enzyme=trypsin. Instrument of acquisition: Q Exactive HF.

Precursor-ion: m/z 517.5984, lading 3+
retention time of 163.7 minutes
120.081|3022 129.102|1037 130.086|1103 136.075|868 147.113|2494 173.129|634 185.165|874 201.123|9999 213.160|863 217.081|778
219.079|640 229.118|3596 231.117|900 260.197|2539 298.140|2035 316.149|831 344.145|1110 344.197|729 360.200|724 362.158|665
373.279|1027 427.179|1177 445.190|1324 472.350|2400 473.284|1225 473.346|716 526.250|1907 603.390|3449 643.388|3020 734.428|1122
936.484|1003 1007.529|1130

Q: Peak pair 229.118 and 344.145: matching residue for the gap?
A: Here the gap is 115.027, a match for aspartate (D) with its residue mass of 115.027.

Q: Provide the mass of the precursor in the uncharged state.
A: It is 1549.773 Da, since (m/z − 1.00728) × 3 gives that value.

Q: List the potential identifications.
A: DLDTVASDMMVLLK
How sure: 99%
Lower-ranked matches: -

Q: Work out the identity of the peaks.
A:
129.102,y1-H2O+
130.086,y1-NH3+
147.113,y1+
185.165,internal VL-CO
201.123,a2+
213.160,internal VL
217.081,internal DT
229.118,b2+
231.117,internal MV
260.197,y2+
316.149,a3+
344.145,b3+
344.197,internal MVL
362.158,internal MMV
373.279,y3+
427.179,b4-H2O+
445.190,b4+
472.350,y4+
526.250,b5-H2O+
603.390,y5+
734.428,y6+
936.484,y8+
1007.529,y9+